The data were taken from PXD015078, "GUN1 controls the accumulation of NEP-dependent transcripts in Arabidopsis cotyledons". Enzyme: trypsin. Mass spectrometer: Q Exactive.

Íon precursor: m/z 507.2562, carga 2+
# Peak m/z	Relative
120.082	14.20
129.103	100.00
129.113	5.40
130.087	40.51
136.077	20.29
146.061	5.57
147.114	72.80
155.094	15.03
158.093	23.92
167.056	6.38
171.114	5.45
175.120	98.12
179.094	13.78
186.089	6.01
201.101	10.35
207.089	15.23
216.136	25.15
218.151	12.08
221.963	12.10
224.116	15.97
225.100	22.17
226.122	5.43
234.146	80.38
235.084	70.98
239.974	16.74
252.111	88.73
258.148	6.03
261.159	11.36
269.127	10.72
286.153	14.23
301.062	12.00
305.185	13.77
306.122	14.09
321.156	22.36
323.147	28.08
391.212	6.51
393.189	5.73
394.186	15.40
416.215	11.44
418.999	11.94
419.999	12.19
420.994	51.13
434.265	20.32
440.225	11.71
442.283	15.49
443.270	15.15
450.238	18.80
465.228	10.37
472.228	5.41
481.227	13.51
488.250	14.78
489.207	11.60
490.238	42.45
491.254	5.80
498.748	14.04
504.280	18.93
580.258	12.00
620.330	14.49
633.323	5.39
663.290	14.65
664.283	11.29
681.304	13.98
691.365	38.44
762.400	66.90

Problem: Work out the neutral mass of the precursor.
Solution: From (m/z − 1.00728) × 2 we get 1012.498 Da.

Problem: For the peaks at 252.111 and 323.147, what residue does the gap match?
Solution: The peaks are 71.036 apart, matching alanine (A) with residue mass 71.037.

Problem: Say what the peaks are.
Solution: 147.114 y1, 234.146 y2, 434.265 y4, 620.330 y6, 691.365 y7, 762.400 y8, 450.238 y9(2+), 252.111 b2, 323.147 b3, 394.186 b4, 465.228 b5, 580.258 b6, 681.304 b7, 129.103 y1-18, 130.087 y1-17, 216.136 y2-18, 235.084 b2-17, 306.122 b3-17, 663.290 b7-18, 664.283 b7-17, 224.116 a2, 498.748 precursor-17(2+)

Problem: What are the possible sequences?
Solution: NHAAADTVSK - confident

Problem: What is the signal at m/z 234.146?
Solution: The signal at m/z 234.146 is annotated y2: the last 2 residues (SK), charge 1+.

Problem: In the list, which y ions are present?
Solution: y1, y2, y4, y6, y7, y8 and y9.

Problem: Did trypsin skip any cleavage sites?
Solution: No.